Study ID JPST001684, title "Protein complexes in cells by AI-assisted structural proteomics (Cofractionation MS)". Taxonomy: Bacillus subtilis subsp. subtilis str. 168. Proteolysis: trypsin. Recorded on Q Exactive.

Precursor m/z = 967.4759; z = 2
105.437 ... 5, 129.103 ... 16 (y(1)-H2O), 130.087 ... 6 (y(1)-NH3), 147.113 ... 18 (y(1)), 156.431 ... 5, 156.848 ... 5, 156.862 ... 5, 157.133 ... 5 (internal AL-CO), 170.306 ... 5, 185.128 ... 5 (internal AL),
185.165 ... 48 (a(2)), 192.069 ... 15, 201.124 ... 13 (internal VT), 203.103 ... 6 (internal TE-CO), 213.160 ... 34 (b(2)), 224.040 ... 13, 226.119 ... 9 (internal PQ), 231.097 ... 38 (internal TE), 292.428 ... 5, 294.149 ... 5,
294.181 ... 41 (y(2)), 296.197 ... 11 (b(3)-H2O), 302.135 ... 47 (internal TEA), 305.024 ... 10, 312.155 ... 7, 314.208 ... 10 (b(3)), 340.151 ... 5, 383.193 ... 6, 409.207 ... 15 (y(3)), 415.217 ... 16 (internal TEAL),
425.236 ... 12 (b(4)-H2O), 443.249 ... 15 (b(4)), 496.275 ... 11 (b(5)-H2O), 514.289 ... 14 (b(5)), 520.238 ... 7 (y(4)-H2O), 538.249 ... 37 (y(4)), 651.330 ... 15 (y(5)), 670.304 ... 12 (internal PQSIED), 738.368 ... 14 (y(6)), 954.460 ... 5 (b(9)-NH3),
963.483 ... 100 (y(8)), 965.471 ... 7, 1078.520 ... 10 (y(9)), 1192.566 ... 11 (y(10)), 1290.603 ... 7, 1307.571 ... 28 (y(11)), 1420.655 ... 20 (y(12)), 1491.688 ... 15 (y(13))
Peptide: LVTEALDNN(+0.98)PQSIEDFK (0.80); else LVTEALDN(+0.98)NPQSIEDFK (0.20)
Source protein: Aspartyl/glutamyl-tRNA(Asn/Gln) amidotransferase subunit B (gatB, O30509); Position in protein: 422-438; Precursor neutral mass: 1932.937 Da